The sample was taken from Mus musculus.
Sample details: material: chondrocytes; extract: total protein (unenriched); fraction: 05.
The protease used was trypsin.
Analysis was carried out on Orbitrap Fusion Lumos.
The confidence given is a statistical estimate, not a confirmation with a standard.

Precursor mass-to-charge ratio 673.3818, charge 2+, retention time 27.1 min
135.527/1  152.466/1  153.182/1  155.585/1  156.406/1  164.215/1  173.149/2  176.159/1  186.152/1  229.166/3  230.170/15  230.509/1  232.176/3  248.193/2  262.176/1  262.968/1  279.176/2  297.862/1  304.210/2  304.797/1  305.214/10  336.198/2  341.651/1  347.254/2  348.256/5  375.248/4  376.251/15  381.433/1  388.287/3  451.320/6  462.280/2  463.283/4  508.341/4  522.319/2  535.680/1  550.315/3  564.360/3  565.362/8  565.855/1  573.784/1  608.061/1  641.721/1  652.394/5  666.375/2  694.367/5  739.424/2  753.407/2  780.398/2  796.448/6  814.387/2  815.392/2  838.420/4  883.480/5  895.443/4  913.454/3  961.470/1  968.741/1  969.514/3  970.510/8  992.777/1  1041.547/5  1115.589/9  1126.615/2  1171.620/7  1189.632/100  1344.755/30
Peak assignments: y1 +K(tmtpro) at 451.320 | y2 +G at 508.341 | y3 +G at 565.362 | y4 +S at 652.394 | y5 +S at 739.424 | y6 +G at 796.448 | y7 +S at 883.480 | y8 +S at 970.510 | b1 +(tmtpro)-A at 376.251 | b2 +S at 463.283 | b3 +S at 550.315 | b5 +GS at 694.367 | b7 +SG at 838.420 | b8 +G at 895.443 | a1 at 348.256 | a3 at 522.319 | a5 at 666.375 | cleaved tag at 305.214
ID: (tmtpro)-ASSGSSGGK(tmtpro) (99%)
Modified residues: a TMTpro tag on the N-terminus and a TMTpro tag on K9; Chemical formula: C43[13C]14H98N12[15N]4O20; Theoretical neutral mass: 1344.7494 Da; Error: -0.3 ppm; Explained intensity: 29%; Backbone bonds with an ion: 8 of 8; Source protein: Apoptosis-inducing factor 1, mitochondrial (Aifm1, Q9Z0X1); Location: 54-62; Observed mass: 1344.749 Da; Peptide ends: one end was not made by the enzyme; Order taken from the database: none